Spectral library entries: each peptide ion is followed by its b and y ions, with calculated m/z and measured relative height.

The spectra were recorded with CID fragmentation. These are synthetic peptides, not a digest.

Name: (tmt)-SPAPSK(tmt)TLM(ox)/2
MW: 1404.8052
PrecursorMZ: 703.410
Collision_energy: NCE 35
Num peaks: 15
317.202 42 b1
461.267 11 y6^2+
485.292 20 b3
513.821 18 b6^2+
545.312 18 y8^2+
564.345 27 b7^2+
620.887 100 b8^2+
669.377 2 b5
737.443 2 y4
824.475 1 y5
921.528 20 y6
992.565 2 y7
1026.635 15 b6
1089.618 52 y8
1127.682 1 b7

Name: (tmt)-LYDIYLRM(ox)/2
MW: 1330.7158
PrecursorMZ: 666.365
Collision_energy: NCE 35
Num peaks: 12
343.254 10 b1
435.238 1 y3
506.318 6 b2
583.842 27 b7^2+
598.302 3 y4
621.345 100 b3
711.386 49 y5
734.429 9 b4
826.413 4 y6
897.492 14 b5
989.476 11 y7
1010.576 10 b6

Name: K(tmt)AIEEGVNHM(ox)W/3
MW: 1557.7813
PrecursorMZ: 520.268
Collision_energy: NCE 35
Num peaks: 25
205.097 14 y1
271.697 3 b3^2+
336.218 14 b4^2+
351.655 3 y5^2+
352.133 8 y2
380.166 11 y6^2+
400.739 33 b5^2+
429.302 47 b2
444.687 31 y7^2+
478.784 94 b7^2+
489.191 36 y3
509.208 100 y8^2+
535.806 19 b8^2+
542.386 31 b3
565.750 14 y9^2+
601.269 17 y10^2+
603.234 67 y4
604.335 39 b9^2+
671.429 44 b4
677.853 39 b10^2+
702.303 56 y5
759.324 22 y6
800.472 6 b5
857.493 3 b6
888.367 11 y7

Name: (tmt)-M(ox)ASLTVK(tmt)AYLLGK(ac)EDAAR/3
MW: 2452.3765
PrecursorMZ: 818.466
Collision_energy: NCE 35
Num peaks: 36
317.193 52 y3
366.188 10 y6^2+
377.206 6 b1
432.220 22 y4
451.241 2 y8^2+
561.263 7 y5
603.370 10 b7^2+
624.833 2 y11^2+
638.889 4 b8^2+
648.359 11 b4
720.420 46 b9^2+
731.368 12 y6
749.406 5 b5
776.962 48 b10^2+
788.390 42 y7
803.462 52 y12^2+
833.504 41 b11^2+
848.475 4 b6
852.996 14 y13^2+
862.015 26 b12^2+
901.474 41 y8
903.520 14 y14^2+
947.068 12 b13^2+
960.062 23 y15^2+
1003.578 32 y16^2+
1011.589 32 b14^2+
1014.558 31 y9
1039.096 72 y17^2+
1069.103 100 b15^2+
1104.621 7 b16^2+
1140.140 38 b17^2+
1177.621 14 y10
1205.733 3 b7
1248.658 20 y11
1276.770 8 b8
1605.916 3 y12

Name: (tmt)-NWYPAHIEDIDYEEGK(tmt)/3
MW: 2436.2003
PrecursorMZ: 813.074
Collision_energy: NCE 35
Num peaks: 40
344.213 8 b1
346.195 2 y4^2+
376.276 50 y1
433.297 22 y2
485.240 20 y6^2+
499.756 19 b6^2+
530.292 9 b2
541.782 5 y7^2+
556.298 20 b7^2+
562.340 30 y3
599.295 4 y8^2+
620.819 25 b8^2+
663.817 6 y9^2+
678.333 75 b9^2+
691.382 27 y4
693.356 23 b3
720.359 14 y10^2+
734.875 26 b10^2+
788.888 26 y11^2+
790.409 16 b4
792.388 100 b11^2+
854.446 33 y5
861.446 31 b5
872.933 5 y13^2+
873.920 17 b12^2+
938.441 25 b13^2+
954.465 4 y14^2+
969.473 36 y6
998.505 11 b6
1002.962 33 b14^2+
1031.473 15 b15^2+
1047.505 6 y15^2+
1082.557 17 y7
1111.589 5 b7
1197.584 7 y8
1240.631 2 b8
1326.626 12 y9
1355.658 1 b9
1439.710 8 y10
1468.742 28 b10

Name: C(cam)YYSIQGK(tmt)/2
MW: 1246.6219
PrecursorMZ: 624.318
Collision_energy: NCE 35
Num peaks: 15
324.101 10 b2
376.276 43 y1
381.240 2 y5^2+
433.297 76 y2
462.771 9 y6^2+
487.165 26 b3
544.303 8 y7^2+
561.356 100 y3
574.197 15 b4
674.440 20 y4
687.281 18 b5
761.472 35 y5
815.339 21 b6
872.361 5 b7
924.535 26 y6

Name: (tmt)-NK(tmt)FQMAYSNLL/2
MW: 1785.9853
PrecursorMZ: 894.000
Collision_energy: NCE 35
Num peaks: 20
344.213 1 b1
359.229 1 y3
554.323 14 b5^2+
589.841 24 b6^2+
609.324 1 y5
671.373 36 b7^2+
680.361 2 y6
701.471 4 b2
714.889 17 b8^2+
722.397 2 y10^2+
771.911 75 b9^2+
811.402 12 y7
828.453 100 b10^2+
848.539 9 b3
976.598 5 b4
1107.639 7 b5
1178.676 9 b6
1341.739 5 b7
1428.771 3 b8
1443.787 2 y10

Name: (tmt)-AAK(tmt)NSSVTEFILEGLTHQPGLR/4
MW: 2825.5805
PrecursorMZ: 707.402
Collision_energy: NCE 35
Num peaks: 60
285.672 1 y5^2+
288.203 1 y2
301.207 3 b1
345.224 3 y3
354.201 7 y6^2+
365.255 3 b3^2+
372.244 1 b2
404.725 7 y7^2+
407.563 1 y11^3+
422.276 3 b4^2+
442.277 54 y4
445.258 2 y12^3+
461.267 3 y8^2+
465.792 5 b5^2+
489.778 20 y9^2+
494.281 1 y13^3+
509.308 6 b6^2+
537.295 5 y14^3+
554.299 10 y10^2+
558.843 16 b7^2+
570.336 25 y5
604.000 6 y16^3+
609.366 12 b8^2+
610.841 12 y11^2+
633.011 6 y17^3+
662.021 6 y18^3+
667.383 11 y12^2+
673.888 54 b9^2+
700.036 1 y19^3+
729.502 5 b3
740.917 2 y13^2+
747.422 91 b10^2+
753.091 12 b17^3+
795.777 100 b18^3+
803.964 64 b11^2+
808.442 35 y7
819.122 7 y20^3+
828.128 7 b19^3+
842.801 4 y21^3+
843.545 6 b4
847.136 13 b20^3+
855.962 7 y15^2+
860.506 22 b12^2+
884.830 9 b21^3+
905.497 3 y16^2+
921.526 9 y8
925.027 15 b13^2+
930.577 2 b5
949.013 1 y17^2+
953.538 40 b14^2+
978.548 21 y9
992.529 1 y18^2+
1010.080 11 b15^2+
1017.609 1 b6
1049.550 2 y19^2+
1060.604 10 b16^2+
1107.591 13 y10
1116.678 1 b7
1129.133 4 b17^2+
1220.675 5 y11

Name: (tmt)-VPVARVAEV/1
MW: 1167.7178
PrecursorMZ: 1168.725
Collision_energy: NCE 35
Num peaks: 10
329.239 2 b1
525.360 6 b3
573.336 3 y5
596.397 6 b4
644.373 4 y6
752.498 18 b5
840.494 18 y8
851.566 5 b6
922.604 14 b7
1051.646 100 b8

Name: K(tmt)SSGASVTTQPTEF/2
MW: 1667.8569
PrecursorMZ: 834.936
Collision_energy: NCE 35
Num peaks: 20
295.129 2 y2
396.177 1 y3
445.297 1 b2
493.229 67 y4
588.825 5 b10^2+
589.351 4 b4
621.288 8 y5
637.351 2 b11^2+
660.388 4 b5
687.875 10 b12^2+
722.336 7 y6
747.420 5 b6
752.396 48 b13^2+
823.383 8 y7
846.488 18 b7
922.452 1 y8
947.536 11 b8
1009.484 2 y9
1048.584 15 b9
1176.642 100 b10

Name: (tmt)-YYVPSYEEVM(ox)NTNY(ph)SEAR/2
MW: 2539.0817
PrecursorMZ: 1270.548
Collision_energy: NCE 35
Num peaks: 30
393.234 13 b1
462.231 2 y4
556.297 57 b2
655.365 100 b3
705.260 5 y5
752.418 2 b4
819.303 6 y6
839.450 7 b5
894.843 2 y14^2+
920.351 12 y7
943.369 5 y15^2+
992.903 5 y16^2+
1002.513 9 b6
1034.394 16 y8
1074.435 3 y17^2+
1131.556 21 b7
1181.429 26 y9
1260.599 8 b8
1280.498 4 y10
1359.667 22 b9
1409.540 6 y11
1506.702 8 b10
1538.583 4 y12
1620.745 4 b11
1701.646 4 y13
1721.793 2 b12
1788.678 13 y14
1835.836 2 b13
1885.731 59 y15
1984.799 5 y16